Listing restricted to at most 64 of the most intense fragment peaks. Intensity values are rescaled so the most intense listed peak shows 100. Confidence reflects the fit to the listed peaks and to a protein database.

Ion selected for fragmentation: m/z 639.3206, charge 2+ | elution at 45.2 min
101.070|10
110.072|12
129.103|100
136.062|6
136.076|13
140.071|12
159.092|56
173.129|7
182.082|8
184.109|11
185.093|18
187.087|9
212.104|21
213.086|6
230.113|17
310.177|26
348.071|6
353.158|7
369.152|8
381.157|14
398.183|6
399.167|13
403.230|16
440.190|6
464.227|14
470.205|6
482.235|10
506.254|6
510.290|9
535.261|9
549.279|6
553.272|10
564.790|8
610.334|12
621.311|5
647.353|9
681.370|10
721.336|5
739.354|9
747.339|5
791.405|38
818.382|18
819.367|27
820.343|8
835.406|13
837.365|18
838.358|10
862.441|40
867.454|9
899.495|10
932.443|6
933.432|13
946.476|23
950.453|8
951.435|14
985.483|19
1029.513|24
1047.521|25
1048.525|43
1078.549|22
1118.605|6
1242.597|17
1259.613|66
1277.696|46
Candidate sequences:
  QTWAGSHSLKY	almost certain, 99%
Formula: C58H84N16O17
Precursor mass error: +5.2 ppm
Matched intensity: 39%
Bonds covered: 7 of 10
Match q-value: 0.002
Organism: Homo sapiens
Identified fragments: a1 = 101.070, immonium H = 110.072, immonium Y = 136.076, immonium W = 159.092, y1 = 182.082, b2-H2O = 212.104, b2-NH3 = 213.086, b2 = 230.113, y2 = 310.177, int(AGSH) = 353.158, int(GSHS) = 369.152, b3-H2O = 398.183, b3-NH3 = 399.167, b4-NH3 = 470.205, y4 = 510.290, y5 = 647.353, y7 = 791.405, b8-H2O = 837.365, b8-NH3 = 838.358, y8 = 862.441, b9-H2O = 950.453, b9-NH3 = 951.435, y9 = 1048.525, b10-H2O = 1078.549

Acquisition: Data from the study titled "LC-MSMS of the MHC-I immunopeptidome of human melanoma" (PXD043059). The sample originates from Homo sapiens. Sample conditions: extract: MHC class I immunoprecipitated peptides. Which protease was used? None; the peptides were measured undigested. Data were collected on orbitrap.